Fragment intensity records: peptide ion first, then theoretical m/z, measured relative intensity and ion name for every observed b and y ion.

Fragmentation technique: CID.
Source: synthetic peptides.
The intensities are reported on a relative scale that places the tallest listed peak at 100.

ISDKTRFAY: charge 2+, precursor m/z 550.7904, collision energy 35
182.081 12 = y1 | 201.123 7 = b2 | 222.626 2 = b4++ | 253.118 4 = y2 | 316.150 4 = b3
329.171 8 = y5++ | 351.201 4 = b6++ | 393.219 21 = y6++ | 400.187 3 = y3 | 424.735 5 = b7++
444.245 6 = b4 | 450.732 38 = y7++ | 460.253 51 = b8++ | 494.248 100 = y8++ | 545.293 2 = b5
556.288 7 = y4 | 657.336 50 = y5 | 701.394 9 = b6 | 785.430 17 = y6 | 848.462 4 = b7
900.457 21 = y7 | 919.500 13 = b8 | 987.489 9 = y8

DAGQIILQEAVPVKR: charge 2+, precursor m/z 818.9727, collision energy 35
303.214 2 = y2 | 372.151 10 = b4 | 399.745 1 = y7++ | 402.282 1 = y3 | 463.775 2 = y8++
485.235 14 = b5 | 499.335 100 = y4 | 520.317 2 = y9++ | 576.859 6 = y10++ | 598.320 33 = b6
633.401 7 = y11++ | 669.441 29 = y6 | 697.430 5 = y12++ | 711.404 8 = b7 | 725.941 16 = y13++
761.459 44 = y14++ | 798.483 27 = y7 | 839.462 4 = b8 | 926.542 55 = y8 | 968.505 10 = b9
1039.542 94 = b10 | 1138.610 23 = b11 | 1152.710 53 = y10 | 1265.794 13 = y11

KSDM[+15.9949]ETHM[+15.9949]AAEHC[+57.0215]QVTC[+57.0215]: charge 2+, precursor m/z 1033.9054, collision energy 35
667.254 4 = y5 | 708.287 4 = b6 | 804.313 23 = y6 | 845.346 35 = b7 | 868.828 12 = y14++
894.361 65 = b15++ | 926.342 19 = y15++ | 933.355 8 = y7 | 944.885 38 = b16++ | 969.858 100 = y16++
1004.392 12 = y8 | 1063.418 8 = b9 | 1075.430 12 = y9 | 1134.455 8 = b10 | 1222.465 8 = y10
1263.498 8 = b11 | 1359.524 4 = y11 | 1400.557 8 = b12

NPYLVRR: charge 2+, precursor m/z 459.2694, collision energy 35
175.119 62 = y1 | 212.103 8 = b2 | 272.190 6 = y4++ | 331.220 10 = y2 | 353.722 46 = y5++
372.214 8 = b6++ | 375.166 26 = b3 | 402.248 100 = y6++ | 430.288 27 = y3 | 488.250 11 = b4
543.373 29 = y4 | 587.319 6 = b5 | 706.436 11 = y5 | 743.420 65 = b6 | 803.489 1 = y6

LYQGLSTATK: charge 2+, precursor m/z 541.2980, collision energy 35
248.160 4 = y2 | 277.155 39 = b2 | 310.684 1 = y6++ | 319.198 3 = y3 | 403.224 38 = y8++
405.213 27 = b3 | 420.245 11 = y4 | 462.235 6 = b4 | 484.756 15 = y9++ | 507.277 35 = y5
575.319 11 = b5 | 620.361 9 = y6 | 662.351 6 = b6 | 677.383 81 = y7 | 805.441 100 = y8
834.436 2 = b8 | 935.483 3 = b9 | 968.505 6 = y9

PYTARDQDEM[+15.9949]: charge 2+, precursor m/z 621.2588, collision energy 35
261.123 19 = b2 | 295.096 10 = y2 | 362.171 8 = b3 | 410.123 7 = y3 | 416.701 2 = b7++
433.208 2 = b4 | 474.215 16 = b8++ | 491.201 2 = y8++ | 538.181 34 = y4 | 572.732 7 = y9++
589.309 100 = b5 | 653.208 6 = y5 | 704.336 22 = b6 | 809.309 11 = y6 | 832.395 20 = b7
880.346 17 = y7 | 947.422 30 = b8 | 981.394 68 = y8 | 1076.464 34 = b9 | 1144.458 8 = y9

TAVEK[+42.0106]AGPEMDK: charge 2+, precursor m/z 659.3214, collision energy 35
262.140 9 = y2 | 272.160 6 = b3 | 393.180 11 = y3 | 398.714 6 = b8++ | 401.203 6 = b4
459.223 6 = y8++ | 522.223 2 = y4 | 523.745 11 = y9++ | 528.755 2 = b10++ | 571.309 24 = b5
573.279 86 = y10++ | 586.269 1 = b11++ | 608.798 3 = y11++ | 619.276 36 = y5 | 642.346 49 = b6
676.297 100 = y6 | 699.367 16 = b7 | 747.334 68 = y7 | 917.440 27 = y8 | 925.463 10 = b9
1046.482 37 = y9 | 1056.503 14 = b10 | 1145.551 12 = y10 | 1171.530 10 = b11

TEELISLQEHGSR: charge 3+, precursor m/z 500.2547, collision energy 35
231.098 17 = b2 | 357.170 2 = y6++ | 360.140 8 = b3 | 413.712 6 = y7++ | 456.231 1 = y4
457.228 27 = y8++ | 473.224 9 = b4 | 513.770 24 = y9++ | 570.312 34 = y10++ | 586.308 5 = b5
634.833 100 = y11++ | 673.340 1 = b6 | 699.355 6 = y12++

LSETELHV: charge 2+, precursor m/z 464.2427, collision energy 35
201.123 36 = b2 | 255.145 8 = y2 | 330.166 5 = b3 | 364.185 5 = y6++ | 368.229 20 = y3
405.703 23 = b7++ | 407.701 7 = y7++ | 431.214 7 = b4 | 497.272 15 = y4 | 560.256 7 = b5
598.320 46 = y5 | 727.362 100 = y6 | 810.399 8 = b7 | 814.394 36 = y7

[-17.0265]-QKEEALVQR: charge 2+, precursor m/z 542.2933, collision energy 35
175.119 8 = y1 | 240.134 25 = b2 | 258.169 1 = y4++ | 285.132 3 = b5++ | 303.178 46 = y2
341.674 1 = b6++ | 369.177 17 = b3 | 402.246 100 = y3 | 422.730 6 = y7++ | 486.777 2 = y8++
498.219 22 = b4 | 515.330 82 = y4 | 569.257 17 = b5 | 586.367 80 = y5 | 682.341 29 = b6
715.410 45 = y6 | 781.409 21 = b7 | 844.452 45 = y7 | 909.468 7 = b8

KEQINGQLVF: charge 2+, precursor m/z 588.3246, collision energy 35
265.155 8 = y2 | 378.239 3 = y3 | 386.203 3 = b3 | 399.709 2 = b7++ | 456.251 25 = b8++
499.287 13 = b4 | 506.297 100 = y4 | 563.319 2 = y5 | 613.330 3 = b5 | 670.352 2 = b6
677.362 4 = y6 | 790.446 2 = y7 | 798.410 8 = b7 | 911.495 30 = b8 | 1010.563 15 = b9

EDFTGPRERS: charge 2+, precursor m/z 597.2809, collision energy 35
245.077 2 = b2 | 262.151 3 = y2 | 391.194 1 = y3 | 392.145 1 = b3 | 402.188 1 = b7++
466.709 6 = b8++ | 475.246 100 = y8++ | 532.760 13 = y9++ | 544.760 20 = b9++ | 932.411 4 = b8